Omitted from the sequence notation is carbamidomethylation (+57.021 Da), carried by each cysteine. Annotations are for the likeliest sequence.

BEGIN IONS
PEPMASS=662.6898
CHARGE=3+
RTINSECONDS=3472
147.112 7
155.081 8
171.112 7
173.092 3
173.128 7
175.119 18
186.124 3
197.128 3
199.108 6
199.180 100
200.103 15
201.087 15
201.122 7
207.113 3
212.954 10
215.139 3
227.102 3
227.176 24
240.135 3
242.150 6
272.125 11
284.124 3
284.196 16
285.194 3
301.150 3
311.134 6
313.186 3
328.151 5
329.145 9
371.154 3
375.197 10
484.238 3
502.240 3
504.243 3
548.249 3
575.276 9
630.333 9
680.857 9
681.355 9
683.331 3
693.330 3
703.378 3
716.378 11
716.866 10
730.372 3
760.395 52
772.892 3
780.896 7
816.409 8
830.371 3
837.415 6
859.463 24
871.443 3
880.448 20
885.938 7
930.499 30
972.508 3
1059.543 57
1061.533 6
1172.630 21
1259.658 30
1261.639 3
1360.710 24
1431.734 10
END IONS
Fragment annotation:
199.180  a2
1059.543  y10
760.395  y7
1259.658  y12
930.499  y9
227.176  b2
859.463  y8
1360.710  y13
1172.630  y11
880.448  y18(2+)
175.119  y1
284.196  b3
201.087  int. AE
200.103  int. GAA
272.125  int. AAE
716.378  y14(2+)
375.197  y3
1431.734  y14
630.333  y12(2+)
575.276  y5
681.355  y13(2+) 13C
329.145  int. GAAE
680.857  y13(2+)
155.081  int. AT-H2O
816.409  y16(2+)
201.122  int. SI
173.128  int. SI-CO
780.896  y15(2+)
171.112  int. IG
242.150  int. IGA
703.378  y6
285.194  int. VGK
173.092  int. AT
313.186  int. IGAA
504.243  y4
871.443  y18-H2O(2+)
186.124  int. GK
Suggested sequence: LIGAAEATSIEAVGKAEAER (confidence 0.99)
Modifications: none | Error: +2.3 ppm | Bonds covered: 17 of 19 | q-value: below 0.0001 | Observed mass: 1985.048 Da

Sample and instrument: Sample organism: Dreissena polymorpha. Protease: trypsin. Spectrometer: Q Exactive.